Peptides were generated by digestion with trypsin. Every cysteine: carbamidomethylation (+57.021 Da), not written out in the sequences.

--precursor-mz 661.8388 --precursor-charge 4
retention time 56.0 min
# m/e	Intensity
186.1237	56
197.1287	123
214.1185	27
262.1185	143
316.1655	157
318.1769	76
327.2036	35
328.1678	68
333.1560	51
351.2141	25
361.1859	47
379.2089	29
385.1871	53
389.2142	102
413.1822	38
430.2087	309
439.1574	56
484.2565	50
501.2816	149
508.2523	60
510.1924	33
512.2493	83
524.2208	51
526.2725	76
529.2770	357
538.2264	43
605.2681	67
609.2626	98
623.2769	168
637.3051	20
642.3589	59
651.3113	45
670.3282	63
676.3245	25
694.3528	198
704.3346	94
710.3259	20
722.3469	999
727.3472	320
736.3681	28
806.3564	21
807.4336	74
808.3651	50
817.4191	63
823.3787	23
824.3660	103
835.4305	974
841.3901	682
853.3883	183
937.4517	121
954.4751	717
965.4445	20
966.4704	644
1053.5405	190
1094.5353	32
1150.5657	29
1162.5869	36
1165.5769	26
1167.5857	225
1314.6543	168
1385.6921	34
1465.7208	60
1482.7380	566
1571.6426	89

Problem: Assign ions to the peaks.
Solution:
- 318.1769: y3
- 389.2142: y4
- 526.2725: y5
- 670.3282: y7
- 727.3472: y8
- 841.3901: y9
- 954.4751: y10
- 1053.5405: y11
- 1167.5857: y12
- 1314.6543: y13
- 1385.6921: y14
- 1482.7380: y15
- 379.2089: b4
- 508.2523: b5
- 623.2769: b6
- 722.3469: b7
- 835.4305: b8
- 966.4704: b9
- 1162.5869: b11
- 710.3259: y8-17
- 823.3787: y9-18
- 824.3660: y9-17
- 937.4517: y10-17
- 1150.5657: y12-17
- 1465.7208: y15-17
- 605.2681: b6-18
- 704.3346: b7-18
- 817.4191: b8-18
- 351.2141: a4
- 694.3528: a7
- 807.4336: a8
- 186.1237: int(NV-28)
- 197.1287: int(PV)
- 214.1185: int(NV)
- 262.1185: int(FN)
- 316.1655: int(PAF)
- 327.2036: int(NVI)
- 328.1678: int(MPV)
- 333.1560: int(AFN)
- 361.1859: int(FNV)
- 430.2087: int(PAFN)
- 439.1574: int(GHED)
- 529.2770: int(PAFNV)
- 642.3589: int(PAFNVI)

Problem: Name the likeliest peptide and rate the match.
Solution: LAGHEDVIMPVPAFNVINGGSHAGNK
Probability: 99%

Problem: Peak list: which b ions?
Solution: b4, b5, b6, b7, b8, b9 and b11.

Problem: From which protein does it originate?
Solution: Enolase (ENO, Q27877), residues 137 to 162.

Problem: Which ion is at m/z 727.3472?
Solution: That's y8 at m/z 727.3472, in other words the last 8 residues (GGSHAGNK), charge 1+.

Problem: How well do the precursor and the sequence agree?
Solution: With a calculated m/z of 661.8380, the error comes to +1.3 ppm.